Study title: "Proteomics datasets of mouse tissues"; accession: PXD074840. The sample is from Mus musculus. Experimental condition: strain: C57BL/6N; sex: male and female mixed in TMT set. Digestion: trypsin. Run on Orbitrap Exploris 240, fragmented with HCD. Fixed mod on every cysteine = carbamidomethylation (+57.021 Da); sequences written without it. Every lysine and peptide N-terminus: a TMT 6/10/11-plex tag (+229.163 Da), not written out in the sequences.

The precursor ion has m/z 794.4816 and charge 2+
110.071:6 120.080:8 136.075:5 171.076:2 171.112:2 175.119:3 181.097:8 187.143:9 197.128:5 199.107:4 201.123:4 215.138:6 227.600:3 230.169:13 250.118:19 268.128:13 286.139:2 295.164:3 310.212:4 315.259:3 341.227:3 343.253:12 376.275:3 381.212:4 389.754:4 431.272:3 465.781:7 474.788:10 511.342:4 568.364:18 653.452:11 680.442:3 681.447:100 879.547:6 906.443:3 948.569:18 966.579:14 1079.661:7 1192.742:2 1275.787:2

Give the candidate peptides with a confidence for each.
- LPAGLPTSLLTLY - high, 99%

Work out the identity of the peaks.
b5+	681.447
b8-H2O+	948.569
b4+	568.364
b8+	966.579
cleaved tag	230.169
internal-PTS-H2O	268.128
b1+	343.253
a5+	653.452
internal-LT-CO	187.143
internal-PT-H2O	181.097
b9+	1079.661
internal-LT	215.138
b7+	879.547
Y immonium	136.075
internal-LT-H2O	197.128
internal-SL	201.123
b3+	511.342
internal-PT	199.107
y2+	295.164
a1+	315.259
internal-PTS	286.139
internal-GL	171.112
b11-H2O+	1275.787
b10+	1192.742